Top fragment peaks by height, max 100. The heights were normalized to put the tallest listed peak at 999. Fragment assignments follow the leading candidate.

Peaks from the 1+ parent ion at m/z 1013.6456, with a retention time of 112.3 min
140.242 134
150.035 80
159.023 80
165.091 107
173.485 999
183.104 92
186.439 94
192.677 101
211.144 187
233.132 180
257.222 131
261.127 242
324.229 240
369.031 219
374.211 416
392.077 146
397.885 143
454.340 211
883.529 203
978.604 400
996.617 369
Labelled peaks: a2 = 233.132 | b2 = 261.127 | internal PLL = 324.229 | b3 = 374.211 | y4 = 454.340 | b8 = 883.529 | precursor-NH3 = 996.617
Ranked matches: {"M(ox)LLSVPLLL-(amid)": "99%"}
Modified residues: oxidation on M1 and amidation on the C-terminus
Elemental formula: C48H88N10O11S
Calculated mass: 1012.6355 Da
Error: +2.8 ppm
Bonds covered: 4 of 8
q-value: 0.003
Source protein: Calreticulin (CALR, P27797)
Location: 1-9
Organism: Homo sapiens
Residues whose order the peaks leave open: M1-L2, S4-V5, P6-L8

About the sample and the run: Sample source (organism): Homo sapiens. Sample details: run type: fraction series; strain: SK-N-MC expressing HLA-A*02:01; material: cells; health: Ewing sarcoma; treatment: untreated; extract: HLA class I peptides (bb7.2 immunoprecipitation); fraction: 8. The peptides were not produced by a protease digestion step. Data were collected on Orbitrap Fusion.